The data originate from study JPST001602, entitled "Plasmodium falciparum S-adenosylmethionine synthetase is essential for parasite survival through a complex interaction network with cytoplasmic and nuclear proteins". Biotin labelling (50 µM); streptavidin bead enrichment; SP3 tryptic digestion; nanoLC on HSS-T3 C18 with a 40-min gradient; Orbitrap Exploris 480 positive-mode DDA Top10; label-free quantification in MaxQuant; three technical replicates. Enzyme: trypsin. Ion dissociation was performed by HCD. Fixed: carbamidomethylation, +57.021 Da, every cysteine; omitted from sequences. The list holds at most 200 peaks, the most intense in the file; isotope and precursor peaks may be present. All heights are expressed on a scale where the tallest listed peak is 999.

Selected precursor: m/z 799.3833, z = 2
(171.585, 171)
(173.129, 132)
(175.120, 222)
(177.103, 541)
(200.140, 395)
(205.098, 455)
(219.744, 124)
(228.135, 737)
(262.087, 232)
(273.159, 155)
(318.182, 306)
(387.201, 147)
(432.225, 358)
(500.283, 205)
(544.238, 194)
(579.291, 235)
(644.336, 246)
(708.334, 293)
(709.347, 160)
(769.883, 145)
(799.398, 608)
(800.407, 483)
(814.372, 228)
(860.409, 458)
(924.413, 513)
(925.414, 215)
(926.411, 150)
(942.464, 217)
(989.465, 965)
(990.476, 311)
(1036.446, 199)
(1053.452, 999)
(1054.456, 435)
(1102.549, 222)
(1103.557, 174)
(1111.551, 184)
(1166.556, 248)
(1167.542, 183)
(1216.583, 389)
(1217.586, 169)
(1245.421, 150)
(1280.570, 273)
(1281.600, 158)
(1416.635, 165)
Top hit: GFINIETDESGLM(ox)R
Confidence: almost certain
Theoretical neutral mass: 1596.7454 Da
Bonds covered: 8 of 13
Observed mass: 1596.752 Da
Fragment assignments: 175.120: y1+, 579.291: y5+, 708.334: y6+, 924.413: y8+, 1053.452: y9+, 1166.556: y10+, 1280.570: y11+, 205.098: b2+, 318.182: b3+, 432.225: b4+, 644.336: y6-CH4SO+, 860.409: y8-CH4SO+, 1216.583: y11-CH4SO+, 177.103: a2+, 200.140: IN-CO internal, 228.135: IN internal, 925.414: y8+ M+1, 926.411: y8+ M+2, 1054.456: y9+ M+1, 1217.586: y11-CH4SO+ M+1